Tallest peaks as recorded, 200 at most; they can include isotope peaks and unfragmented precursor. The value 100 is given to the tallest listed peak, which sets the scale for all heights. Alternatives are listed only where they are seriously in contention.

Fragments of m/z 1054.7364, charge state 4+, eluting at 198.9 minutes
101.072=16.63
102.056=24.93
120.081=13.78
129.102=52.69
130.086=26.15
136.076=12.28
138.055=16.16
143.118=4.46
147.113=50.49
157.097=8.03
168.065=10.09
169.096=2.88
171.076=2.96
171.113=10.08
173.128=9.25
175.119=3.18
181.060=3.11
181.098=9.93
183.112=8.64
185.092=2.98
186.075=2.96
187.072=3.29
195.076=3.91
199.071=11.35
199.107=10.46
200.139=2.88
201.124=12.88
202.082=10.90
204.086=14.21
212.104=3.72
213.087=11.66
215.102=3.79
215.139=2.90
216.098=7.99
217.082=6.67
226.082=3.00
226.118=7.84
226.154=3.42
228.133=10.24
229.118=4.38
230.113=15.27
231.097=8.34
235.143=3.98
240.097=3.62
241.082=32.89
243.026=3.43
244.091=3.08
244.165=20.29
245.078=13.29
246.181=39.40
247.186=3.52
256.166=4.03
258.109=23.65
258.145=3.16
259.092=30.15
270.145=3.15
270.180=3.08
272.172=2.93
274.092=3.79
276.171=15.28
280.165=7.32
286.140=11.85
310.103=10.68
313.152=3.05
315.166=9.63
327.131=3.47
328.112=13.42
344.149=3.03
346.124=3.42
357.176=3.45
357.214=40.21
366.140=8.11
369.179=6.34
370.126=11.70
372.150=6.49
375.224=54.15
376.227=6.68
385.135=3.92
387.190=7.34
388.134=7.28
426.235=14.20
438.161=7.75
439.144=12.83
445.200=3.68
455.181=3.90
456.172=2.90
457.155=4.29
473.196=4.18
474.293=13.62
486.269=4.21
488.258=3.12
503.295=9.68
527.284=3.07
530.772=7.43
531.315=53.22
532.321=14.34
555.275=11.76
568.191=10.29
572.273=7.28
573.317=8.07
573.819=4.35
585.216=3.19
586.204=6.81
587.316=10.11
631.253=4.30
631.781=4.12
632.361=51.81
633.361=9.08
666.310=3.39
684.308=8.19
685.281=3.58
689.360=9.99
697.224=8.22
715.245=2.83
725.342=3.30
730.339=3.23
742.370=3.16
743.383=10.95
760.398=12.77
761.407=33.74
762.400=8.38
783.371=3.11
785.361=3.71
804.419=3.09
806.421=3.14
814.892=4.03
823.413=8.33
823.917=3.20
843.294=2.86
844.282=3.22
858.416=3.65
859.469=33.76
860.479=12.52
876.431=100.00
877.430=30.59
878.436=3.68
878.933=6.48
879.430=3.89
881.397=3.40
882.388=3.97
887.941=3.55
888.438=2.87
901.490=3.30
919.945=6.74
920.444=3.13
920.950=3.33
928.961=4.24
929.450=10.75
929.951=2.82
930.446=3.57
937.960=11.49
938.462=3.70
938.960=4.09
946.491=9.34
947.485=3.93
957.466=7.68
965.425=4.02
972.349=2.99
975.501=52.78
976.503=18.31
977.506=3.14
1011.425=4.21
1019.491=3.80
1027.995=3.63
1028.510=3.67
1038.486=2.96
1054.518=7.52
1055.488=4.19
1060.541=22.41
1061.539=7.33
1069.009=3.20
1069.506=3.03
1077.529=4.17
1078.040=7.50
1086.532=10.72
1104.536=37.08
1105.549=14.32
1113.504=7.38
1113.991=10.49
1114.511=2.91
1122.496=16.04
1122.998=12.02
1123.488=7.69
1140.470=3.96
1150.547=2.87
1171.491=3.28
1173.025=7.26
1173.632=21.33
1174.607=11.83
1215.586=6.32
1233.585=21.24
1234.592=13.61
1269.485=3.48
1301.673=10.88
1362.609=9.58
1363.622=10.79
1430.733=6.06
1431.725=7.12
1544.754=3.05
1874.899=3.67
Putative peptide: FKVQGEAVSNIQENTQT(ph)PTVQEESEEEEVDETGVEVK (prob. 50%); alternatively FKVQGEAVSNIQENTQTPT(ph)VQEESEEEEVDETGVEVK (prob. 25%); alternatively FKVQGEAVSNIQENTQTPTVQEES(ph)EEEEVDETGVEVK (prob. 10%)
The site of the modification is ambiguous.
Protein's organism: Homo sapiens; Precursor neutral mass: 4214.916 Da
Ions assigned for the leading candidate: [(147.11, "y1"), (246.18, "y2"), (375.22, "y3"), (474.29, "y4"), (531.32, "y5"), (632.36, "y6"), (761.41, "y7"), (876.43, "y8"), (975.50, "y9"), (488.26, "y9^2"), (1104.54, "y10"), (1233.59, "y11"), (276.17, "b2"), (503.30, "b4"), (689.36, "b6"), (760.40, "b7"), (859.47, "b8"), (946.49, "b9"), (1060.54, "b10"), (530.77, "b10^2"), (1173.63, "b11"), (587.32, "b11^2"), (1301.67, "b12"), (1430.73, "b13"), (1544.75, "b14"), (823.41, "b15^2"), (129.10, "y1-H2O"), (130.09, "y1-NH3"), (357.21, "y3-H2O"), (858.42, "y8-H2O"), (1086.53, "y10-H2O"), (1215.59, "y11-H2O"), (1122.50, "y20-H2O^2"), (1173.03, "y21-H3PO4^2"), (486.27, "b4-NH3"), (814.89, "b15-NH3^2"), (878.93, "b16-NH3^2"), (928.96, "b17-H3PO4^2"), (143.12, "int AV-CO"), (157.10, "int GV"), (171.11, "int AV"), (173.13, "int TV-CO"), (181.10, "int PT-H2O"), (183.11, "int TV-H2O"), (187.07, "int GE"), (199.07, "int ES-H2O"), (199.11, "int PT"), (200.14, "int VQ-CO"), (201.12, "int TV"), (202.08, "int SN"), (212.10, "int TQ-H2O"), (213.09, "int ET-H2O"), (215.10, "int VD"), (216.10, "int NT"), (217.08, "int ES"), (226.08, "int EN-H2O"), (228.13, "int VQ"), (229.12, "int EV"), (230.11, "int TQ"), (231.10, "int ET"), (240.10, "int QE-H2O"), (241.08, "int EE-H2O"), (244.09, "int EN"), (245.08, "int DE"), (258.11, "int QE"), (258.15, "int AVS"), (259.09, "int EE"), (286.14, "int GVE"), (315.17, "int SNI"), (328.11, "int EES-H2O"), (346.12, "int EES"), (357.18, "int VQE"), (370.13, "int EEE-H2O"), (372.15, "int QEN"), (387.19, "int EAVS"), (388.13, "int EEE"), (426.24, "int PTVQ"), (473.20, "int QENT"), (555.28, "int PTVQE"), (101.07, "imm(Q)"), (102.06, "imm(E)"), (120.08, "imm(F)"), (247.19, "y2 iso1"), (376.23, "y3 iso1"), (532.32, "y5 iso1"), (633.36, "y6 iso1"), (823.92, "b15^2 iso1"), (860.48, "b8 iso1"), (877.43, "y8 iso1"), (878.44, "y8 iso2"), (879.43, "b16-NH3^2 iso1"), (976.50, "y9 iso1"), (977.51, "y9 iso2"), (1061.54, "b10 iso1"), (1105.55, "y10 iso1"), (1123.00, "y20-H2O^2 iso1"), (1234.59, "y11 iso1"), (1431.73, "b13 iso1")]

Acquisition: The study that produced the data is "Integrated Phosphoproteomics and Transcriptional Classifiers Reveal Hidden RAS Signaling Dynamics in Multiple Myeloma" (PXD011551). This one is from Homo sapiens. The peptides result from digestion with trypsin. MS instrument: Q Exactive Plus | fragmentation: HCD.